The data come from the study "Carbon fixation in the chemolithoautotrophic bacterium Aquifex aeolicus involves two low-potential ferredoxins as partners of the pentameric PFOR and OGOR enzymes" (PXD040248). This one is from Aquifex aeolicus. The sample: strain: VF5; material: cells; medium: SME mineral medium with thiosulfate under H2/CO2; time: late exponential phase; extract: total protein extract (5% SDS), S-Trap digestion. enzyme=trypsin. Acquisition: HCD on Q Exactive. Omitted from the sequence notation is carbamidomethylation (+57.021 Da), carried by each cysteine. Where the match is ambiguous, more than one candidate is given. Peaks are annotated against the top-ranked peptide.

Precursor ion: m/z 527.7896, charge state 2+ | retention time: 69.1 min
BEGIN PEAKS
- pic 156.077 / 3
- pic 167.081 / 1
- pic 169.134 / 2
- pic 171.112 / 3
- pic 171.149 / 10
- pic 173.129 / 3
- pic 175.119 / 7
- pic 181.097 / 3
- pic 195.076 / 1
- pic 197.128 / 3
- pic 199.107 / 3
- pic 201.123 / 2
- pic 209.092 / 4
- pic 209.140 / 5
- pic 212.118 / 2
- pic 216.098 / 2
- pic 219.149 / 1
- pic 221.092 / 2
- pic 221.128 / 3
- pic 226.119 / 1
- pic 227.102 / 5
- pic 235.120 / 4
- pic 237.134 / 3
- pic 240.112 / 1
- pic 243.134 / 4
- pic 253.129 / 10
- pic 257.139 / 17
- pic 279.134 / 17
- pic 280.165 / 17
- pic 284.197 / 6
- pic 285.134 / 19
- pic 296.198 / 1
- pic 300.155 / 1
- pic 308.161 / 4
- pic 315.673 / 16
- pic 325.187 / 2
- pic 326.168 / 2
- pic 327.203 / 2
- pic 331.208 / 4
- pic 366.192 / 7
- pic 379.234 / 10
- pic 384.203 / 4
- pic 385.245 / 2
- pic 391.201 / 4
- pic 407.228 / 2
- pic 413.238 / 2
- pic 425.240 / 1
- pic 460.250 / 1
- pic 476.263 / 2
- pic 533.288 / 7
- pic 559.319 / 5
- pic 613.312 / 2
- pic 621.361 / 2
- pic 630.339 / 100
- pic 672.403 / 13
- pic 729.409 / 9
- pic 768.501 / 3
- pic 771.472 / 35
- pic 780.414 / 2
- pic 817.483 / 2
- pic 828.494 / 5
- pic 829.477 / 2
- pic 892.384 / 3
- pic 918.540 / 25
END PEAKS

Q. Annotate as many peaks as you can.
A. 175.119 y1+; 476.263 y4+; 533.288 y5+; 630.339 y6+; 315.673 y6++; 729.409 y7+; 227.102 b2+; 326.168 b3+; 425.240 b4+; 613.312 y6-NH3+; 209.092 b2-H2O+; 308.161 b3-H2O+; 407.228 b4-H2O+; 199.107 a2+; 226.119 internal PGA; 296.198 internal PVV; 325.187 internal VPGA

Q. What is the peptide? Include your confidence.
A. EPVVPGAVMR
Probability correct: 0.99
Probable second peptide in the scan: HFVIVEGVR [z=2] - 285.134 b2+; 331.208 y3+; 384.203 b3+; 460.250 y4+; 559.319 y5+; 672.403 y6+; 771.472 y7+; 918.540 y8+